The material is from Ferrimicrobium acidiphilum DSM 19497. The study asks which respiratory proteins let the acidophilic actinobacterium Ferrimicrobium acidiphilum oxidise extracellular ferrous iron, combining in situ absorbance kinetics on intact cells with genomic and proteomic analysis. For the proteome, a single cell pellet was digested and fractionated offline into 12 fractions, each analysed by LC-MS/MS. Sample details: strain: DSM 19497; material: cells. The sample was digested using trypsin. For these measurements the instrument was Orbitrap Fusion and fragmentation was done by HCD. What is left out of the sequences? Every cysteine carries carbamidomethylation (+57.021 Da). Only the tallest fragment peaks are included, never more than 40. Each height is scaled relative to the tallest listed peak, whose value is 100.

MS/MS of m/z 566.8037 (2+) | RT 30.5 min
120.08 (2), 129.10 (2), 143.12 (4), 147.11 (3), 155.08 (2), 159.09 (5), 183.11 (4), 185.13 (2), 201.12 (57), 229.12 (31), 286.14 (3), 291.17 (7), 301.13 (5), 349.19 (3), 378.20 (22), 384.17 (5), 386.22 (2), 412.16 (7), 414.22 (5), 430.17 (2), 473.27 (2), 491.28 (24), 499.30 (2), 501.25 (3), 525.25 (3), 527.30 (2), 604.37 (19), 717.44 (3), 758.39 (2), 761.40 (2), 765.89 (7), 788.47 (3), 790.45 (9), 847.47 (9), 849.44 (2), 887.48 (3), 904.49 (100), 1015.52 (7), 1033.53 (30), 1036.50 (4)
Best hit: VEGGWILSGSK
Probability correct: 99%
Chemical formula: C51H81N13O16
Precursor mass error: +0.4 ppm
Matched intensity: 84%
Backbone bonds with an ion: 9 of 10
Protein: Acyl-CoA dehydrogenase (mmgC3, A0A0D8FUZ2)
Location: 146-156
Protein's organism: Ferrimicrobium acidiphilum
Cleavage: one end was not made by the enzyme
Stretches of unproven order: G9-S10
Matched peaks: y1 at 147.11; y3 at 291.17; y4 at 378.20; y5 at 491.28; y6 at 604.37; y7 at 790.45; y8 at 847.47; y9 at 904.49; y10 at 1033.53; b2 at 229.12; b3 at 286.14; y1-H2O at 129.10; y10-H2O at 1015.52; a2 at 201.12; internal GGW at 301.13; internal GGWI at 414.22; internal EGGW at 430.17; Imm-W at 159.09